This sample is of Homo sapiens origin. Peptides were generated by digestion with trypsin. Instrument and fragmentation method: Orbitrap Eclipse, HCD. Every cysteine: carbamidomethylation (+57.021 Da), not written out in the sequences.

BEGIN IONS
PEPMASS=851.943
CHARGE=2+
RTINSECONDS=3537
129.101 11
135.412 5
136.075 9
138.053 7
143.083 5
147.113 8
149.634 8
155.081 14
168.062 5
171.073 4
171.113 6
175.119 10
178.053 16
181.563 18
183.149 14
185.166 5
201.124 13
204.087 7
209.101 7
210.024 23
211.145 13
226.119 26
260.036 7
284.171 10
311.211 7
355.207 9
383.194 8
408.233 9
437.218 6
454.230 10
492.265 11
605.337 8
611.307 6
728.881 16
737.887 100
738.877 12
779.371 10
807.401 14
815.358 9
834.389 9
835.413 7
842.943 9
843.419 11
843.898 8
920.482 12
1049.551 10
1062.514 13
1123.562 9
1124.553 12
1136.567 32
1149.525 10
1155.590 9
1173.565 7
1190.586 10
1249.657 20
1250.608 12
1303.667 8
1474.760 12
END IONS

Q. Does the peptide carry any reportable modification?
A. Nope.

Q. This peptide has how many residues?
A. It contains 16 residues.

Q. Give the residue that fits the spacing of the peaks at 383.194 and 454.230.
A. A difference of 71.036 is observed; it matches alanine (A), residue mass 71.037.

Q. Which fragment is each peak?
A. 147.113 y1 | 284.171 y2 | 355.207 y3 | 492.265 y4 | 807.401 y7 | 920.482 y8 | 1049.551 y9 | 1136.567 y10 | 1249.657 y11 | 1474.760 y14 | 737.887 y14^2 | 383.194 b4 | 454.230 b5 | 129.101 y1-H2O | 1303.667 y12-NH3 | 728.881 y14-H2O^2 | 201.124 a2 | 842.943 precursor-H2O^2 | 843.419 precursor-NH3^2 | 155.081 internal PG | 183.149 internal LP-CO | 211.145 internal LP | 226.119 internal PGA

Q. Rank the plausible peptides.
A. DLPGALSELSDLHAHK, almost certain

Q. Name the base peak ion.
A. The ion observed at m/z 737.887 is y14^2. It represents the last 14 residues (PGALSELSDLHAHK), charge 2+.

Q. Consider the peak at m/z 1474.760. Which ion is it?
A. The annotation at m/z 1474.760 is y14, which stands for the last 14 residues (PGALSELSDLHAHK), charge 1+.

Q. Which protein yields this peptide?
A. Hemoglobin subunit alpha (HBA, P01966, Bos taurus), residues 76 to 91.